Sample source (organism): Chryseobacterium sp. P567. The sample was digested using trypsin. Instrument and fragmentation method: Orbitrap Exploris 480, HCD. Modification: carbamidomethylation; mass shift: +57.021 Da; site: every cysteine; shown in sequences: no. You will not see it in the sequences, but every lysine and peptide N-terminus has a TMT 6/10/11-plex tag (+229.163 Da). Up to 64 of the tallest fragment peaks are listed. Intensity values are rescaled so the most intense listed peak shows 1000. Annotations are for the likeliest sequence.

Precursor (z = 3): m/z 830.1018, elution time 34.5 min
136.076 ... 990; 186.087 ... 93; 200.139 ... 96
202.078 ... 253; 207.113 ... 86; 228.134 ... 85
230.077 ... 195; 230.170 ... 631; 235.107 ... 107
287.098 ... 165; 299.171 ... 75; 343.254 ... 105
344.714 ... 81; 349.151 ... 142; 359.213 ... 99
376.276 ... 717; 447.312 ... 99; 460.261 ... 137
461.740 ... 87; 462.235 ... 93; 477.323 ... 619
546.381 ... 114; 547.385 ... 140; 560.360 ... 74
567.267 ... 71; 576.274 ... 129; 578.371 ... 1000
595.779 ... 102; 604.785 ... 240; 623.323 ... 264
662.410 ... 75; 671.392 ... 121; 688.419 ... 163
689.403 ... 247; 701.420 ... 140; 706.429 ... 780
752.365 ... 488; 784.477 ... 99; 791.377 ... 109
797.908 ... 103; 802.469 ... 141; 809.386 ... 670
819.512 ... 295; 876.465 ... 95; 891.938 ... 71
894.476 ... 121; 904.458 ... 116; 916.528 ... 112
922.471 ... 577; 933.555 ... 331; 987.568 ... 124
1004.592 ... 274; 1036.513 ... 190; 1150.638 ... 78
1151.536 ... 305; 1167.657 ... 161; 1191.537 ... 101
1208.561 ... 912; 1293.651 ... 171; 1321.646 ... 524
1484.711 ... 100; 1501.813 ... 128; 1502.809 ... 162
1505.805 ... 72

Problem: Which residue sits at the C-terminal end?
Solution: K, lysine.

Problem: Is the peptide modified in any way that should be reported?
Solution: No reportable modification.

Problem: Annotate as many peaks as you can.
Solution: Imm-Y 136.08 | internal AN 186.09 | internal LN-CO 200.14 | internal YA-CO 207.11 | internal LN 228.13 | internal ND 230.08 | cleaved tag 230.17 | internal YA 235.11 | internal NDG 287.10 | internal ANL 299.17 | y4-H2O^2 344.71 | internal YAN 349.15 | b1 359.21 | y1 376.28 | b2 460.26 | internal LYAN 462.24 | y2 477.32 | y3-H2O 560.36 | y3 578.37 | b3 623.32 | y4-H2O 688.42 | y4-NH3 689.40 | y4 706.43 | b4 752.37 | b5-H2O 791.38 | b5 809.39 | y5 819.51 | a6 894.48 | b6-H2O 904.46 | y6-NH3 916.53 | b6 922.47 | y6 933.56 | y7-NH3 987.57 | y7 1004.59 | b7 1036.51 | y8-NH3 1150.64 | b8 1151.54 | y8 1167.66 | b9-NH3 1191.54 | b9 1208.56 | a10 1293.65 | b10 1321.65 | b11 1484.71

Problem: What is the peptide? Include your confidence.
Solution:
* ETYEGLNDGLYANLQTTK, probability 99%

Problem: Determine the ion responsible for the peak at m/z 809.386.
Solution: The m/z 809.386 peak is b5, meaning the first 5 residues (ETYEG), charge 1+.

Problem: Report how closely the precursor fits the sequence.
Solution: Expected m/z 830.1039; deviation -2.5 ppm.